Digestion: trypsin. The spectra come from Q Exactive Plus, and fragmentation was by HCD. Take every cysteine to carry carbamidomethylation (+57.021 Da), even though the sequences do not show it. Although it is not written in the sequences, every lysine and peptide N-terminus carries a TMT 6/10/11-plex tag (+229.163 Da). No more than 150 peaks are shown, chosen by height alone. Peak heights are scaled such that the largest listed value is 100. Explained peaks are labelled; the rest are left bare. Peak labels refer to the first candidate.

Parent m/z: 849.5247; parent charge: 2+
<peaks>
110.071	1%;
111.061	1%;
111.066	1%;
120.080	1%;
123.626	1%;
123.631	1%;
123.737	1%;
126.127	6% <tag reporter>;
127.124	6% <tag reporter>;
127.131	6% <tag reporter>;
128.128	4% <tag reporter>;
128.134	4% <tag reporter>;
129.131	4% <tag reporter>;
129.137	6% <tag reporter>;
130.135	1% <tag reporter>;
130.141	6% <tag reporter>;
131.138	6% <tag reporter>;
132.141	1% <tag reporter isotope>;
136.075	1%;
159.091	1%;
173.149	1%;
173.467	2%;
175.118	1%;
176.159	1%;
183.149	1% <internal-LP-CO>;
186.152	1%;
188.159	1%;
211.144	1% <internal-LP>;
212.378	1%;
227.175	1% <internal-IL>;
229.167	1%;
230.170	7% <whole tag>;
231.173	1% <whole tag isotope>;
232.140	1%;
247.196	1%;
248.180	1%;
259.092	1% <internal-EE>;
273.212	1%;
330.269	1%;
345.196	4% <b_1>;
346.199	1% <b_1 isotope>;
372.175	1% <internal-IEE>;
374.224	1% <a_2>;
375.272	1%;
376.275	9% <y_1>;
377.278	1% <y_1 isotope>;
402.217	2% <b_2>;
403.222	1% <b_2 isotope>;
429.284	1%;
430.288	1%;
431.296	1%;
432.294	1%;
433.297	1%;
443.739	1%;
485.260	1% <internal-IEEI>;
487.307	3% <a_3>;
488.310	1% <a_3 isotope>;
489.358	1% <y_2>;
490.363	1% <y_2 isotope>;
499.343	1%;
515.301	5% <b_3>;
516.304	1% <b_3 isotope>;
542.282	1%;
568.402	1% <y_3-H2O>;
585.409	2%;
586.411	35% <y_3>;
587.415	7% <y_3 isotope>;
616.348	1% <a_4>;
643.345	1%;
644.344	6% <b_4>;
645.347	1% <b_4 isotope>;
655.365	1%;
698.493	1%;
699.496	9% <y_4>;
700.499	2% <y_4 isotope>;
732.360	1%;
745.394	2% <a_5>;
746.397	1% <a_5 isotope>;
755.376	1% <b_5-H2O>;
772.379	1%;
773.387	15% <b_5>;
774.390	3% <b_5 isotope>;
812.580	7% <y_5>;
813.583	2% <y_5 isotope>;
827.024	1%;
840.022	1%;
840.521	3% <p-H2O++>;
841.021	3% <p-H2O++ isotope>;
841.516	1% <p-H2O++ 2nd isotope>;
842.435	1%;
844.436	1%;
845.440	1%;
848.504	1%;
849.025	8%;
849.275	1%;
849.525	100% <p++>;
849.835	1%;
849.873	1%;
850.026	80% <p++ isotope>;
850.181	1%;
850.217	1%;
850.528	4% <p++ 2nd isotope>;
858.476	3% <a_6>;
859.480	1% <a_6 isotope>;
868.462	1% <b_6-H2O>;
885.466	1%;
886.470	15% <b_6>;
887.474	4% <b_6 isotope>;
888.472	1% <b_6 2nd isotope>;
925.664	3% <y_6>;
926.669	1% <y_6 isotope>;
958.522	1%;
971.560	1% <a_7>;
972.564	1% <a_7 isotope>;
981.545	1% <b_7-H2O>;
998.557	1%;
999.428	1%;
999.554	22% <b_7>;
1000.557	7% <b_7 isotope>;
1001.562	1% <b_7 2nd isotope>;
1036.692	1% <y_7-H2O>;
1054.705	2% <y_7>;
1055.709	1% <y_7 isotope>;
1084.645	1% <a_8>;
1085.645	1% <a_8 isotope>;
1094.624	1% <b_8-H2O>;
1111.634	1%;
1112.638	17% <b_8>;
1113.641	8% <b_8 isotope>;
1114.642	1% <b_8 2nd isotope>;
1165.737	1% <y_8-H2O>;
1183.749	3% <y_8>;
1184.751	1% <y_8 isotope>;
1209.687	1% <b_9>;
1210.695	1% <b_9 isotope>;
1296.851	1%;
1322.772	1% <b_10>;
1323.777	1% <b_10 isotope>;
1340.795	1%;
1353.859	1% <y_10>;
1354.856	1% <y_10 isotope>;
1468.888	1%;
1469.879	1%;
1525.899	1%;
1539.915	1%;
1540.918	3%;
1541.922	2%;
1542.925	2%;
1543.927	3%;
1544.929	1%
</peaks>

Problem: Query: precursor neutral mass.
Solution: Neutral mass = 2 × (m/z − 1.00728) = 1697.035 Da.

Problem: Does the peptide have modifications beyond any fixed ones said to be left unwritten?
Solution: Nope.

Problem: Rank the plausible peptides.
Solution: DGIEEILLPLK - very high, 99%

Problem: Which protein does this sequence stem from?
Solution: Putative proteasome protein (CTHT_0010260, G0S0J7, Chaetomium thermophilum), residues 253 to 263.

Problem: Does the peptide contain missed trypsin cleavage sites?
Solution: Missed sites: 0.

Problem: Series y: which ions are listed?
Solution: y1, y2, y3, y4, y5, y6, y7, y8 and y10.